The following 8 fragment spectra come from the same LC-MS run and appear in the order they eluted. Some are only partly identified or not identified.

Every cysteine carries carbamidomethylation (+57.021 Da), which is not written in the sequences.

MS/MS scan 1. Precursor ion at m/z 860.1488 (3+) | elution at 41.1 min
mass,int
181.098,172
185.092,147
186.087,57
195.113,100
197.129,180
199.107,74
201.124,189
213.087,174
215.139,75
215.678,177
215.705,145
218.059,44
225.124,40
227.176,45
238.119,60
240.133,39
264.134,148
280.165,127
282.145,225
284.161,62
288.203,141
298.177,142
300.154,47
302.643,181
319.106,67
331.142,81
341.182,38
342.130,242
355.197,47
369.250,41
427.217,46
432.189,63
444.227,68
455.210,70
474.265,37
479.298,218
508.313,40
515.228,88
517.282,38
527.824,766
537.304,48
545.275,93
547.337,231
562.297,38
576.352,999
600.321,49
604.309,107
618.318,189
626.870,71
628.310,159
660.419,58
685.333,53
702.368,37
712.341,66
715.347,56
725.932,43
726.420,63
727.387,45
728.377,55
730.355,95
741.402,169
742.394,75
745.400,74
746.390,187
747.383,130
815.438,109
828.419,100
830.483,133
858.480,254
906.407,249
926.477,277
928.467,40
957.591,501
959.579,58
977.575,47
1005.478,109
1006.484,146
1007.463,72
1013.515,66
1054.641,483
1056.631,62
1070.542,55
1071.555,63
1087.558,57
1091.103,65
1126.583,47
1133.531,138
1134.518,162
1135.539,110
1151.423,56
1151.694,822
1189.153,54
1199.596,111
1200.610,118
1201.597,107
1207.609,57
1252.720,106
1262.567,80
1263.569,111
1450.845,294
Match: ISPVTGCLLGQPTTPPPSLLPFKR picked at isotope +2 (prob. 0.85); or ISPVTGCLLGQ[+0.9840]PTTPPPSLLPFKR picked at isotope +1 (prob. 0.05)
Either deamidation, or the instrument picked a heavier isotope.
Taxon: Echinococcus multilocularis
Stretches of unproven order: I1-S2, V4-C7, L9-Q11, P12-T13, P17-L19, P21-R24
Assigned peaks for the first candidate: [(547.337, "y4"), (660.419, "y5"), (957.591, "y8"), (479.298, "y8²⁺"), (1054.641, "y9"), (527.824, "y9²⁺"), (1151.694, "y10"), (576.352, "y10²⁺"), (626.870, "y11²⁺"), (1450.845, "y13"), (725.932, "y13²⁺"), (201.124, "b2"), (298.177, "b3"), (715.347, "b7"), (828.419, "b8"), (1126.583, "b11"), (280.165, "b3-H2O"), (537.304, "b6-H2O"), (181.098, "int. PT-H2O"), (185.092, "int. SP"), (186.087, "int. GQ"), (195.113, "int. PP"), (197.129, "int. PV"), (199.107, "int. PT"), (218.059, "int. GC"), (227.176, "int. LL"), (264.134, "int. PPS-H2O"), (282.145, "int. PPS"), (284.161, "int. SPV"), (300.154, "int. PTT"), (319.106, "int. TGC"), (331.142, "int. GCL"), (355.197, "int. PVTG"), (432.189, "int. TGCL"), (444.227, "int. GCLL"), (508.313, "int. PPSLL"), (515.228, "int. PVTGC"), (628.310, "int. PVTGCL")]

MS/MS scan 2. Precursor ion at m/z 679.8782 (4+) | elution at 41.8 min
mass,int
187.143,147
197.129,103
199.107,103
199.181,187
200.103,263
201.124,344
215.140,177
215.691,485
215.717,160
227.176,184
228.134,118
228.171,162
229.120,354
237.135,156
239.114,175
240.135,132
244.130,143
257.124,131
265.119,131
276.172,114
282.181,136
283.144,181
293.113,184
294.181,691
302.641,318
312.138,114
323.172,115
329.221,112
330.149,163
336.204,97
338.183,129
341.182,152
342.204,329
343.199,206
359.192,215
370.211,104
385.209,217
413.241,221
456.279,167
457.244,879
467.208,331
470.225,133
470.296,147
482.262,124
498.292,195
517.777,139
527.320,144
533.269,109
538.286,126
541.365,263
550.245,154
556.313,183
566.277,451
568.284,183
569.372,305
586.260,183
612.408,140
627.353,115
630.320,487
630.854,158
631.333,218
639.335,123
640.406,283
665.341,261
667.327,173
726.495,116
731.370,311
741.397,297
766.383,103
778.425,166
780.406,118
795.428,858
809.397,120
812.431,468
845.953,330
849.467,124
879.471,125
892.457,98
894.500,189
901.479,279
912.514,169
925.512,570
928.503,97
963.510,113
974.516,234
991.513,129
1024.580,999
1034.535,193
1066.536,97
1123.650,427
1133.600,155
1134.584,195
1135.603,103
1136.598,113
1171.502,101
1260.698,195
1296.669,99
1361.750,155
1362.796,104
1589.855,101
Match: VKDLLAQGSITPMTHVVLANAVYFK picked at isotope +1 (prob. 0.99)
Stretches of unproven order: V1-K2, P12-M13, F24-K25
Assigned peaks: [(294.181, "y2"), (457.244, "y3"), (556.313, "y4"), (627.353, "y5"), (741.397, "y6"), (812.431, "y7"), (925.512, "y8"), (1024.580, "y9"), (1123.650, "y10"), (1260.698, "y11"), (630.854, "y11²⁺"), (1361.750, "y12"), (1589.855, "y14"), (795.428, "y14²⁺"), (845.953, "y15²⁺"), (974.516, "y18²⁺"), (228.171, "b2"), (343.199, "b3"), (456.279, "b4"), (569.372, "b5"), (640.406, "b6"), (413.241, "b8²⁺"), (912.514, "b9"), (276.172, "y2-H2O"), (894.500, "b9-H2O"), (612.408, "a6"), (257.124, "int. AQG"), (312.138, "int. TPM-H2O"), (330.149, "int. TPM"), (336.204, "int. HVV"), (338.183, "int. THV"), (342.204, "int. DLL"), (359.192, "int. GSIT"), (467.208, "int. PMTH"), (470.296, "int. KDLL"), (566.277, "int. PMTHV"), (665.341, "int. PMTHVV")]

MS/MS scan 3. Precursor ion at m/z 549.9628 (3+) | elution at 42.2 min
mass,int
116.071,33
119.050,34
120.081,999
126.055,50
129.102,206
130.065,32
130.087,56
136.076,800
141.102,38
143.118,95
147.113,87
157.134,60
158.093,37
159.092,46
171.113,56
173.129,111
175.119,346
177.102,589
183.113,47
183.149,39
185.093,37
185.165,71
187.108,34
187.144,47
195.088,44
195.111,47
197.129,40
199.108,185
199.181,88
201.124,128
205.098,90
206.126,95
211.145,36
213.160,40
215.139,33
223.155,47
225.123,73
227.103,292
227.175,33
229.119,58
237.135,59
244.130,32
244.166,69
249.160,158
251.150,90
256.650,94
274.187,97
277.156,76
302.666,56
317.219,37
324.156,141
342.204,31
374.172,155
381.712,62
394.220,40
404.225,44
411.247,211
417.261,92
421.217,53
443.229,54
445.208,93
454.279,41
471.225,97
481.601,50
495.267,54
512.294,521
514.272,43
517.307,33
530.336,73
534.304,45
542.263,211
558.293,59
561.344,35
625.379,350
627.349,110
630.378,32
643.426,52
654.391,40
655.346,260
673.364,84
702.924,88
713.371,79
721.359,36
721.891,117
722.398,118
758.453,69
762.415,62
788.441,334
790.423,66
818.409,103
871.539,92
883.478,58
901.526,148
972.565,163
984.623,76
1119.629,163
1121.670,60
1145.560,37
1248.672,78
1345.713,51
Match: GFPPEFALYLTHVR picked at isotope +1 (prob. 0.99)
Taxon: Echinococcus multilocularis
Stretches of unproven order: G1-F2
Assigned peaks: [(175.119, "y1"), (274.187, "y2"), (411.247, "y3"), (206.126, "y3²⁺"), (512.294, "y4"), (256.650, "y4²⁺"), (625.379, "y5"), (788.441, "y6"), (901.526, "y7"), (972.565, "y8"), (1119.629, "y9"), (1248.672, "y10"), (1345.713, "y11"), (673.364, "y11²⁺"), (721.891, "y12²⁺"), (481.601, "y12³⁺"), (205.098, "b2"), (158.093, "y1-NH3"), (394.220, "y3-NH3"), (495.267, "y4-NH3"), (177.102, "a2"), (187.144, "int. LT-CO"), (195.111, "int. PP"), (197.129, "int. LT-H2O"), (199.108, "int. PE-CO"), (215.139, "int. LT"), (227.103, "int. PE"), (237.135, "int. HV"), (249.160, "int. LY-CO"), (277.156, "int. LY"), (324.156, "int. PPE"), (374.172, "int. PEF"), (445.208, "int. PEFA"), (471.225, "int. FPPE"), (542.263, "int. PPEFA"), (558.293, "int. PEFAL"), (655.346, "int. PPEFAL"), (721.359, "int. PEFALY"), (120.081, "immonium F"), (136.076, "immonium Y"), (722.398, "y12²⁺ iso1")]

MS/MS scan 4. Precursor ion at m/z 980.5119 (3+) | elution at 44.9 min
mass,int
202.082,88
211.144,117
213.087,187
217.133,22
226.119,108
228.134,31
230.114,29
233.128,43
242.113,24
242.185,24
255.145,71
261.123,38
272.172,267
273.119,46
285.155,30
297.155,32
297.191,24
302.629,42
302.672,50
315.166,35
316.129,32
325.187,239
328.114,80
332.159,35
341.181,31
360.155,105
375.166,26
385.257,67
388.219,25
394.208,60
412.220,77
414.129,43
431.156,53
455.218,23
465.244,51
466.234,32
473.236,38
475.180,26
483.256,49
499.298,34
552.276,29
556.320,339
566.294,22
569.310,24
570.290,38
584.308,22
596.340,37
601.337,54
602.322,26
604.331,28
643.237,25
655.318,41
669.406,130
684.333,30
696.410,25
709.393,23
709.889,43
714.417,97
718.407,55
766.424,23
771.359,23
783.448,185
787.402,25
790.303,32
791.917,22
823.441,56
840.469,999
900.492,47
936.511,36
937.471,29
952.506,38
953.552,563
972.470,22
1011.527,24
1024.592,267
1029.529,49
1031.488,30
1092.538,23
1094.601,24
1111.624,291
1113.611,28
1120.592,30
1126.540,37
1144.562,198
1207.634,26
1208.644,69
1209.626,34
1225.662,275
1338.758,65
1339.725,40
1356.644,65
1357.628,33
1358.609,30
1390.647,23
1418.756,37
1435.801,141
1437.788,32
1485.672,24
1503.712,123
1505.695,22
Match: LKGTNSLWEDPDFPLNSAIGNIGNLPR picked at isotope +1 (prob. 0.99)
Taxon: Echinococcus multilocularis
Stretches of unproven order: L1-K2, G3-S6, P11-D12, P26-R27
Assigned peaks: [(272.172, "y2"), (385.257, "y3"), (499.298, "y4"), (556.320, "y5"), (669.406, "y6"), (783.448, "y7"), (840.469, "y8"), (953.552, "y9"), (1024.592, "y10"), (1111.624, "y11"), (1225.662, "y12"), (1338.758, "y13"), (1435.801, "y14"), (718.407, "y14²⁺"), (242.185, "b2"), (601.337, "b6"), (714.417, "b7"), (900.492, "b8"), (1029.529, "b9"), (1144.562, "b10"), (1356.644, "b12"), (1503.712, "b13"), (255.145, "y2-NH3"), (766.424, "y7-NH3"), (823.441, "y8-NH3"), (412.220, "y8-NH3²⁺"), (1094.601, "y11-NH3"), (1208.644, "y12-NH3"), (604.331, "y12-H2O²⁺"), (709.393, "y14-H2O²⁺"), (709.889, "y14-NH3²⁺"), (584.308, "b6-NH3"), (696.410, "b7-H2O"), (1011.527, "b9-H2O"), (1126.540, "b10-H2O"), (202.082, "int. NS"), (211.144, "int. PL"), (213.087, "int. DP"), (228.134, "int. LN"), (273.119, "int. GTN"), (285.155, "int. IGN"), (297.155, "int. NSL-H2O"), (315.166, "int. NSL"), (316.129, "int. WE"), (325.187, "int. PLN"), (328.114, "int. DPD"), (360.155, "int. PDF"), (431.156, "int. WED"), (473.236, "int. DFPL"), (475.180, "int. DPDF"), (483.256, "int. PLNSA"), (570.290, "int. PDFPL"), (596.340, "int. PLNSAI"), (684.333, "int. PDFPLN")]

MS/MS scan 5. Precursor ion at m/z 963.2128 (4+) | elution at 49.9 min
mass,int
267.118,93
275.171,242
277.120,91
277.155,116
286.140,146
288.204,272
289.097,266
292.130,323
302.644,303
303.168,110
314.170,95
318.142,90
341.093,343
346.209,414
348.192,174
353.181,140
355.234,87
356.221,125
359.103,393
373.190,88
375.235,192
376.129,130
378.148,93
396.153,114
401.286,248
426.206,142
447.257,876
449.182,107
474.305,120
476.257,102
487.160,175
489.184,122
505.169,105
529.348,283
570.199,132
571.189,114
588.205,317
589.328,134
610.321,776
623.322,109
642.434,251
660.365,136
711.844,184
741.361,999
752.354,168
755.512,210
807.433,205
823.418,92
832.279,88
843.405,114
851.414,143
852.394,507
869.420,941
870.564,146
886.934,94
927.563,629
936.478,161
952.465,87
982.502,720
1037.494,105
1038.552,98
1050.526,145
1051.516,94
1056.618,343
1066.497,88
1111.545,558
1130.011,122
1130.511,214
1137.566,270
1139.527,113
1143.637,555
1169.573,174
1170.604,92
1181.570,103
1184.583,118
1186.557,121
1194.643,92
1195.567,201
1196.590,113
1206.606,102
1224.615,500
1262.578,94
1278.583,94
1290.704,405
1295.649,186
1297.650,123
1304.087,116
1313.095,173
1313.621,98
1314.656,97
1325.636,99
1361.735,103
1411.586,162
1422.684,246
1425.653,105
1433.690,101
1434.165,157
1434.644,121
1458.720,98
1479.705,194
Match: ESCQTDEGEDDLKKGTQLLEIYALEIQMYTAQK picked at isotope +2 (prob. 0.80); or ESCQTDEGEDDLKKGTQ[+0.9840]LLEIYALEIQMYTAQK picked at isotope +1 (prob. 0.10)
Either deamidation, or the instrument picked a heavier isotope.
Taxon: Echinococcus multilocularis
Assigned peaks for the first candidate: [(275.171, "y2"), (346.209, "y3"), (447.257, "y4"), (610.321, "y5"), (741.361, "y6"), (869.420, "y7"), (982.502, "y8"), (1111.545, "y9"), (1224.615, "y10"), (1458.720, "y12"), (505.169, "b4"), (1195.567, "b21²⁺"), (851.414, "y7-H2O"), (852.394, "y7-NH3"), (426.206, "y7-H2O²⁺"), (1206.606, "y10-H2O"), (359.103, "b3-H2O"), (487.160, "b4-H2O"), (588.205, "b5-H2O"), (832.279, "b7-H2O"), (1130.011, "b20-H2O²⁺"), (1130.511, "b20-NH3²⁺"), (1186.557, "b21-H2O²⁺"), (1304.087, "b23-NH3²⁺"), (277.155, "int. IY"), (289.097, "int. CQ"), (314.170, "int. ALE"), (348.192, "int. IYA"), (355.234, "int. QLL"), (356.221, "int. LLE"), (373.190, "int. IQM"), (376.129, "int. SCQ")]

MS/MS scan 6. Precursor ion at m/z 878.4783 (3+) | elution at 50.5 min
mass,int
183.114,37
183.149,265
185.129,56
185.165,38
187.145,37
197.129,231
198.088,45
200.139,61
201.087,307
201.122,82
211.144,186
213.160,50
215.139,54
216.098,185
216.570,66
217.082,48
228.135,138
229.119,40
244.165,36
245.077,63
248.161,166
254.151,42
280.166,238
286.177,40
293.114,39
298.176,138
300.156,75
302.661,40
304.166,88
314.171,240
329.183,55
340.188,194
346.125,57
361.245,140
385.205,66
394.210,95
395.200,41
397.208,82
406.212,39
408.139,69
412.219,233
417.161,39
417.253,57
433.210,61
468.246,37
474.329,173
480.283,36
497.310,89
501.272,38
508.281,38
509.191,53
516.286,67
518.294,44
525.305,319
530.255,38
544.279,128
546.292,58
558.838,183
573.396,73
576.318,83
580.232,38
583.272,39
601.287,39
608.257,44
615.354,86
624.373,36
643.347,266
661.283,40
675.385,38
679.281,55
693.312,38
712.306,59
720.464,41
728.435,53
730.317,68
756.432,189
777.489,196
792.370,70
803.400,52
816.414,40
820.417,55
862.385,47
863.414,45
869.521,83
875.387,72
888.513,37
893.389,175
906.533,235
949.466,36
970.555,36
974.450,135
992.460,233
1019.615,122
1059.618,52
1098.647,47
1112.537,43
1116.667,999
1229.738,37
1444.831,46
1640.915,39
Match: AELATDEYVPVTNLPLEGFVILTK picked at isotope +1 (prob. 0.99)
Taxon: Echinococcus multilocularis
Stretches of unproven order: A1-E2, T5-D6, E7-Y8, P10-V11, T12-L14, T23-K24
Assigned peaks: [(248.161, "y2"), (361.245, "y3"), (474.329, "y4"), (573.396, "y5"), (720.464, "y6"), (777.489, "y7"), (906.533, "y8"), (1019.615, "y9"), (1116.667, "y10"), (558.838, "y10²⁺"), (1444.831, "y13"), (201.087, "b2"), (314.171, "b3"), (385.205, "b4"), (601.287, "b6"), (893.389, "b8"), (992.460, "b9"), (888.513, "y8-H2O"), (1098.647, "y10-H2O"), (468.246, "b5-H2O"), (583.272, "b6-H2O"), (875.387, "b8-H2O"), (974.450, "b9-H2O"), (286.177, "a3"), (183.114, "int. VT-H2O"), (183.149, "int. LP-CO"), (185.129, "int. LA"), (185.165, "int. VI-CO"), (187.145, "int. LT-CO"), (197.129, "int. VP"), (198.088, "int. TN-H2O"), (200.139, "int. NL-CO"), (201.122, "int. VT"), (211.144, "int. LP"), (213.160, "int. VI"), (215.139, "int. LT"), (216.098, "int. TN"), (217.082, "int. TD"), (228.135, "int. NL"), (245.077, "int. DE"), (280.166, "int. PVT-H2O"), (293.114, "int. EY"), (298.176, "int. PVT"), (300.156, "int. LEG"), (304.166, "int. GFV"), (329.183, "int. TNL"), (340.188, "int. PLE"), (346.125, "int. TDE"), (397.208, "int. PLEG"), (408.139, "int. DEY"), (412.219, "int. PVTN"), (417.161, "int. ATDE"), (417.253, "int. GFVI"), (433.210, "int. EGFV"), (509.191, "int. TDEY"), (525.305, "int. PVTNL"), (544.279, "int. PLEGF"), (643.347, "int. PLEGFV")]

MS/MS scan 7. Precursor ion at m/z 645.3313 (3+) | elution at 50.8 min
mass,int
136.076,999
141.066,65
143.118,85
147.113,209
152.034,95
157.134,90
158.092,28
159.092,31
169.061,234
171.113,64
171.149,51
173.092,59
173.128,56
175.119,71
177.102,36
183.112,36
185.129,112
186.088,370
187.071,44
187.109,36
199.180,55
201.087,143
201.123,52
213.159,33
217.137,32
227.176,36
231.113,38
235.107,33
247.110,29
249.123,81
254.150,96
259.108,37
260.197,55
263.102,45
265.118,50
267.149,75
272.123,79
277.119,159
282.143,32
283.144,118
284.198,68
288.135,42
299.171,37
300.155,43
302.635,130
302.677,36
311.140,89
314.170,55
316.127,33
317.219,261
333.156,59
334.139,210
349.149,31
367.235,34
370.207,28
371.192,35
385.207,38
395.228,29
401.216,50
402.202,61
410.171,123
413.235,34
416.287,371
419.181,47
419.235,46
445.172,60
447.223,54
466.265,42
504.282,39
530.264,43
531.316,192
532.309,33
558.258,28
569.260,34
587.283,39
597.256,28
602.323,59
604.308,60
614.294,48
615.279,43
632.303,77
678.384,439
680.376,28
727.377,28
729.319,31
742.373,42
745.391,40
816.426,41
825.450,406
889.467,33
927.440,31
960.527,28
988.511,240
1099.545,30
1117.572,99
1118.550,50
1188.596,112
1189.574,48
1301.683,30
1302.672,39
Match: GQFEGILAEYFFDVGIK picked at isotope +1 (prob. 0.99)
Taxon: Echinococcus multilocularis
Stretches of unproven order: G1-Q2, E4-I6
Assigned peaks: [(147.113, "y1"), (260.197, "y2"), (317.219, "y3"), (416.287, "y4"), (531.316, "y5"), (678.384, "y6"), (825.450, "y7"), (413.235, "y7²⁺"), (988.511, "y8"), (1117.572, "y9"), (1188.596, "y10"), (1301.683, "y11"), (186.088, "b2"), (333.156, "b3"), (632.303, "b6"), (745.391, "b7"), (816.426, "b8"), (1099.545, "y9-H2O"), (169.061, "b2-NH3"), (316.127, "b3-NH3"), (445.172, "b4-NH3"), (614.294, "b6-H2O"), (615.279, "b6-NH3"), (727.377, "b7-H2O"), (158.092, "a2"), (604.308, "a6"), (143.118, "int. GI-CO"), (157.134, "int. LA-CO"), (171.113, "int. GI"), (173.092, "int. AE-CO"), (185.129, "int. LA"), (187.071, "int. EG"), (199.180, "int. IL-CO"), (201.087, "int. AE"), (227.176, "int. IL"), (235.107, "int. FD-CO"), (249.123, "int. FE-CO"), (259.108, "int. FE-H2O"), (263.102, "int. FD"), (272.123, "int. DVG"), (277.119, "int. FE"), (282.143, "int. EGI-H2O"), (283.144, "int. YF-CO"), (284.198, "int. GIL"), (300.155, "int. EGI"), (311.140, "int. YF"), (314.170, "int. LAE"), (334.139, "int. FEG"), (385.207, "int. DVGI"), (410.171, "int. FFD"), (447.223, "int. FEGI"), (136.076, "immonium Y")]

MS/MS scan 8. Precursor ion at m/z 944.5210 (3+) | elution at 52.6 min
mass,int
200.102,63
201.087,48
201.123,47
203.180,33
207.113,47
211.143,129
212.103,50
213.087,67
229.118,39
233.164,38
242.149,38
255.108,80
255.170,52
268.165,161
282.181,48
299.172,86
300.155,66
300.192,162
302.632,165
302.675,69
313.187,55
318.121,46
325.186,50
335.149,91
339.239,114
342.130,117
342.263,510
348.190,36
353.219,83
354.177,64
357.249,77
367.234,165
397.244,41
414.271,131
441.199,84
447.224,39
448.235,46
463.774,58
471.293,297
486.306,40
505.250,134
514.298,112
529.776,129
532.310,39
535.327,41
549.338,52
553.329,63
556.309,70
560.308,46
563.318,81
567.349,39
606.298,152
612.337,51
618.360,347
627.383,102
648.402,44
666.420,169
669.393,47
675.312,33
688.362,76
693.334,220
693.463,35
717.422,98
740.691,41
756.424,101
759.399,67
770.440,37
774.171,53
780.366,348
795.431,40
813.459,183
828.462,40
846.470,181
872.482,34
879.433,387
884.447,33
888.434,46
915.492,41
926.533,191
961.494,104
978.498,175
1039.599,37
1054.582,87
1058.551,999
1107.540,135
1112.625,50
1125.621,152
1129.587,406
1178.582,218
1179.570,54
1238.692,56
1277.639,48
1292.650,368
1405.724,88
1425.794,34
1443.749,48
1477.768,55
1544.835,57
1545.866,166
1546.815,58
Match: SVLPLGVFIEGIQALYAPDEVFGGPLK picked at isotope +2 (prob. 0.90); or SVLPLGVFIEGIQ[+0.9840]ALYAPDEVFGGPLK picked at isotope +1 (prob. 0.05)
Either deamidation, or the instrument picked a heavier isotope.
Taxon: Echinococcus multilocularis
Stretches of unproven order: S1-L3, L5-G6, F8-G11, I12-A14, P25-K27
Assigned peaks for the first candidate: [(357.249, "y3"), (414.271, "y4"), (471.293, "y5"), (618.360, "y6"), (717.422, "y7"), (846.470, "y8"), (961.494, "y9"), (1058.551, "y10"), (529.776, "y10²⁺"), (1129.587, "y11"), (1292.650, "y12"), (1405.724, "y13"), (300.192, "b3"), (397.244, "b4"), (567.349, "b6"), (666.420, "b7"), (1112.625, "b11"), (339.239, "y3-H2O"), (828.462, "y8-H2O"), (282.181, "b3-H2O"), (549.338, "b6-H2O"), (648.402, "b7-H2O"), (212.103, "int. GGP"), (268.165, "int. PLG"), (299.172, "int. GIQ"), (300.155, "int. IEG"), (313.187, "int. IQA"), (325.186, "int. GGPL"), (342.130, "int. PDE"), (348.190, "int. ALY"), (367.234, "int. PLGV"), (441.199, "int. PDEV"), (447.224, "int. FIEG"), (514.298, "int. PLGVF"), (627.383, "int. PLGVFI")]

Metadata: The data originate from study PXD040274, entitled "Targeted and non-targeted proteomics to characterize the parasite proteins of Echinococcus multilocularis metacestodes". The sample derives from Echinococcus multilocularis. Experimental condition: material: metacestode vesicle tissue; method: nanoLC C18, Q Exactive, data-dependent label-free. Digested with trypsin. Fragmentation by HCD.